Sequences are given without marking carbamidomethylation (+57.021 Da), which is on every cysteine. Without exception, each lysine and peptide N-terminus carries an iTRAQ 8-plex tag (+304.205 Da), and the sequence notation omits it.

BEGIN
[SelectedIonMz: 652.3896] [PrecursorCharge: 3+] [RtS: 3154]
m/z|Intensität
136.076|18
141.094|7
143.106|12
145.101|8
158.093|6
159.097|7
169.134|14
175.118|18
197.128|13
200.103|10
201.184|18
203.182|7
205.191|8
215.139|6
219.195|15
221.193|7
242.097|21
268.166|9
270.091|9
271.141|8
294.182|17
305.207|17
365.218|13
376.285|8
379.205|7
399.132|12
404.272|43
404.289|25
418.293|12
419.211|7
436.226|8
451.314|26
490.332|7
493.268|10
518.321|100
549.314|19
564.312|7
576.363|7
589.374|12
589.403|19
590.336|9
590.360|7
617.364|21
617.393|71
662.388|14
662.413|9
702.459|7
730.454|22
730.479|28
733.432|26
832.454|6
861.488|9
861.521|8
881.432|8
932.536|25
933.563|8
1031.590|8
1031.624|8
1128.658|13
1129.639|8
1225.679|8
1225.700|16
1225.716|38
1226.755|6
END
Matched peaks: 158.093: y1-NH3 | 169.134: PV-CO internal | 175.118: y1 | 197.128: PV internal | 200.103: AQ internal | 268.166: PVA internal | 271.141: AQA internal | 294.182: PPV internal | 365.218: PPVA internal | 376.285: a1 | 404.289: b1 | 419.211: y3-NH3 | 436.226: y3 | 490.332: a2 | 518.321: b2 | 549.314: y4 | 564.312: PPVAQA internal | 589.403: a3 | 617.393: b3 | 662.388: y5 | 730.479: b4 | 733.432: y6 | 861.488: y7 | 932.536: y8 | 1031.590: y9 | 1128.658: y10 | 1225.700: y11
Best match: VNVIPPVAQAIINFR, probability 0.90
Modifications: only the fixed ones
Elemental formula: C84[13C]7H151N24[15N]O22
Precursor mass error: -10.3 ppm
Explained intensity: 53%
Bond coverage: 13 of 14
From protein: Peptidase M20 dimerisation domain-containing protein (PM20D1, A0ABI7XTH0)
Species: Felis catus
Observed mass: 1954.147 Da
Order taken from the database: N13-F14

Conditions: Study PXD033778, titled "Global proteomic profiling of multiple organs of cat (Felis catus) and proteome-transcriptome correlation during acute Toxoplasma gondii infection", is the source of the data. The sample analysed here came from Felis catus. Recorded for this sample: time: 7 days post-infection. The digest was prepared with trypsin. Data were collected on TripleTOF 5600.